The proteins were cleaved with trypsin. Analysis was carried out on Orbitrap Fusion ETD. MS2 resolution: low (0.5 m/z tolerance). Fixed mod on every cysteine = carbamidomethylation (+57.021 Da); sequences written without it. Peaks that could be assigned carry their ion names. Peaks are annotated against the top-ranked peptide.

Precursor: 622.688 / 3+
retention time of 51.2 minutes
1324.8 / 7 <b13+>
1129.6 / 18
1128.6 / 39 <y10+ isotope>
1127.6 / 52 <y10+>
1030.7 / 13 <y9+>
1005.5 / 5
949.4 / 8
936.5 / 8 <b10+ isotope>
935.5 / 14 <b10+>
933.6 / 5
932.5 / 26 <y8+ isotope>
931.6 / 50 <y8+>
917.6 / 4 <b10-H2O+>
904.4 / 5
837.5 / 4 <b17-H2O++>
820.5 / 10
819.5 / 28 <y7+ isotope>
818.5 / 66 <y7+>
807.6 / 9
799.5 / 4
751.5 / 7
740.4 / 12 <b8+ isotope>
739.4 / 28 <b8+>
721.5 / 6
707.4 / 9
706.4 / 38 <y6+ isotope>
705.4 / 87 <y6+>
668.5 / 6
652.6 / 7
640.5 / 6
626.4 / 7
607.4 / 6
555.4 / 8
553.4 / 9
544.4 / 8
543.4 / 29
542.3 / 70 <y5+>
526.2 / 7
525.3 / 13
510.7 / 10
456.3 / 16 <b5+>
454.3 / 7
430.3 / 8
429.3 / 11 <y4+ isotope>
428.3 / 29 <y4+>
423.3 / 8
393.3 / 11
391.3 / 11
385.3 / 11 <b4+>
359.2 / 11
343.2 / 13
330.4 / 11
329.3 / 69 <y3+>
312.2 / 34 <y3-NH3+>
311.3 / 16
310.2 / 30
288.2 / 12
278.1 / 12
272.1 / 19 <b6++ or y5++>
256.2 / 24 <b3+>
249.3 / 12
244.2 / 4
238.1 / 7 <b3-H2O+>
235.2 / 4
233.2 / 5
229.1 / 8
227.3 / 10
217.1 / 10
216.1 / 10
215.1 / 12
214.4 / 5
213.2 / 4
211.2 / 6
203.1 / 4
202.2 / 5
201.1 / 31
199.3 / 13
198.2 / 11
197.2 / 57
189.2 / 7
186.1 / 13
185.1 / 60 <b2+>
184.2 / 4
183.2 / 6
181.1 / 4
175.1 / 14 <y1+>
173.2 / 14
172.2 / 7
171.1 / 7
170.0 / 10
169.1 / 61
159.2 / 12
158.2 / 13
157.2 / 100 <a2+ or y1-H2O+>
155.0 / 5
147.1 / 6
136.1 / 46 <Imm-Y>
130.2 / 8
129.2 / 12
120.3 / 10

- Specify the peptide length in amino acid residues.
  Length: 18 residues.

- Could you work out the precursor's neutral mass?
  That works out to 1865.042 Da: (m/z − 1.00728) × 3.

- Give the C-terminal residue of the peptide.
  The residue is arginine (R).

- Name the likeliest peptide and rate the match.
  * AIAEASPVPVILYNVPGR	firm, 99%

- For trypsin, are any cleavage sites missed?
  No.

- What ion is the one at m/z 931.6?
  m/z: 931.6 | Ion: y8+ | Description: the last 8 residues (ILYNVPGR), charge 1+

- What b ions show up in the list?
  b2, b3, b4, b5, b8, b10 and b13.